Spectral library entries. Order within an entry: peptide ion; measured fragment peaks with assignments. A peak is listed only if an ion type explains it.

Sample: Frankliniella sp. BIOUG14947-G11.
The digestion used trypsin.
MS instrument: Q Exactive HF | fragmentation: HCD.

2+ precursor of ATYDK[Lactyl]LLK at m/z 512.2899
129.102 <14> <y1-H2O>;
130.087 <21> <y1-NH3>;
136.075 <47> <imm Y>;
145.097 <43> <a2>;
147.113 <26> <y1>;
173.092 <44> <b2>;
260.196 <15> <y2>;
373.280 <12> <y3>;
479.212 <19> <internal YDK[Lactyl]>;
573.398 <27> <y4>;
688.422 <65> <y5>;
851.484 <100> <y6>;
952.536 <15> <y7>
Reliability: highly likely, 90%

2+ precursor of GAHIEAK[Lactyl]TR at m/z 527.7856
110.071 <46> <imm H>;
175.119 <7> <y1>;
223.155 <13> <internal HI-CO>;
248.114 <25> <b3-H2O>;
251.150 <9> <internal HI>;
266.124 <92> <b3>;
276.165 <5> <y2>;
351.213 <5> <a4>;
379.209 <12> <b4>;
463.755 <71> <y7++>;
476.283 <4> <y3>;
499.273 <9> <y8++>;
508.252 <6> <b5>;
518.780 <8> <parent-H2O++>;
547.320 <28> <y4>;
658.353 <8> <y5-H2O>;
676.361 <100> <y5>;
789.445 <88> <y6>;
926.503 <5> <y7>
Reliability: highly likely, 90%